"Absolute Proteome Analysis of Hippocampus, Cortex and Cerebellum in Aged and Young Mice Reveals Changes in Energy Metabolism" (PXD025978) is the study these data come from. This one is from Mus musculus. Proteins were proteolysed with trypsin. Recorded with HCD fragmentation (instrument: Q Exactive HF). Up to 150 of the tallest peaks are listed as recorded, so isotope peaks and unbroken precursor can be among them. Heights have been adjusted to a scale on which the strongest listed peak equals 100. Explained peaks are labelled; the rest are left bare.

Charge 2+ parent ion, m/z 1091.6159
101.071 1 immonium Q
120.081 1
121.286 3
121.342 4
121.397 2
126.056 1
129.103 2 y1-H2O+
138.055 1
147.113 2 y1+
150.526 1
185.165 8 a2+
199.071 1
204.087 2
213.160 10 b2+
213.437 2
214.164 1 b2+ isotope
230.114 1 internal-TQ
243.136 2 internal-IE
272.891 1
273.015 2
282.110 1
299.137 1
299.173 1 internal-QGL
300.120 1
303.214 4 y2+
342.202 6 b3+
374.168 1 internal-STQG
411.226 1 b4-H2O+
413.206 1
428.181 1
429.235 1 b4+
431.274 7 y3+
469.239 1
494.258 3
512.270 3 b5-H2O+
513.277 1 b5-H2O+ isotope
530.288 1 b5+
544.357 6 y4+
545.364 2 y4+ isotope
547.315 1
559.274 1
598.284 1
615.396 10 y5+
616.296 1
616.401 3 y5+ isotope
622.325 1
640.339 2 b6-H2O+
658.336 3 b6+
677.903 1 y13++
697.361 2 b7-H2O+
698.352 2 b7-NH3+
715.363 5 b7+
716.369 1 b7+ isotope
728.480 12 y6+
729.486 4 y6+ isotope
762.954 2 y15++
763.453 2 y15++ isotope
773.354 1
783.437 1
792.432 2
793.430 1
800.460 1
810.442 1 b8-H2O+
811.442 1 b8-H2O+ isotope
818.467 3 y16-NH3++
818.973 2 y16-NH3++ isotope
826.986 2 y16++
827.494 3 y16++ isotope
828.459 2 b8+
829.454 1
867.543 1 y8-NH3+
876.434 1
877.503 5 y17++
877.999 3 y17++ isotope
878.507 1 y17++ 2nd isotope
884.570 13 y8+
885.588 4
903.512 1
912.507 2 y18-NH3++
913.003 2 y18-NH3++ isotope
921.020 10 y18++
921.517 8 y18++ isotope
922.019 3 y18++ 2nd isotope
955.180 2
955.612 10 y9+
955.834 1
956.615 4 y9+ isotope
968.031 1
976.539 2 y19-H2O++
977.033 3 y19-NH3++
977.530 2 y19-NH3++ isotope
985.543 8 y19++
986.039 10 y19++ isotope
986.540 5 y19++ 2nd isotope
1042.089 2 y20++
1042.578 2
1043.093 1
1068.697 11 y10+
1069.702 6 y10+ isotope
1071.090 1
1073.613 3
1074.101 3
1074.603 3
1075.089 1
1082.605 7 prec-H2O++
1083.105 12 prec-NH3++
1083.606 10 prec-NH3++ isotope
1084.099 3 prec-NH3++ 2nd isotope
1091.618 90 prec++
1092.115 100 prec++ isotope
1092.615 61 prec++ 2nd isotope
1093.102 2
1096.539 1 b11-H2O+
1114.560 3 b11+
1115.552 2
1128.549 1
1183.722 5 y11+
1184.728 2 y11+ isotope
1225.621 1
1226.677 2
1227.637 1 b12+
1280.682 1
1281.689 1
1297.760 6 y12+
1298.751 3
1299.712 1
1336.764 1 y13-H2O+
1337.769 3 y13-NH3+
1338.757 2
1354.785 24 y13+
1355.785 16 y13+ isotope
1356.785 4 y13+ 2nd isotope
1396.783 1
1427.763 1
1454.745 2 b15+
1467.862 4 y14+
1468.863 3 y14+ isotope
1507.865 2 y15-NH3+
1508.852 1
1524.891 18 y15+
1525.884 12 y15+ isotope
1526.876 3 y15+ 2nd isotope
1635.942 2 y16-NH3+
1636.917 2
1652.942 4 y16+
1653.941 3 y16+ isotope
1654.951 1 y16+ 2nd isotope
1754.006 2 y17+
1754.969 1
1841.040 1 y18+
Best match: VIESTQGLGNDLAGVLALQRK (99%)
Elemental formula: C94H164N28O31
Mass error: +2.5 ppm
Share of listed intensity explained: 89%
Bonds covered: 19 of 20
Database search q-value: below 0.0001
Protein: Spectrin beta chain (Sptbn2, Q68FG2)
Residues: 980-1000
Protein's organism: Mus musculus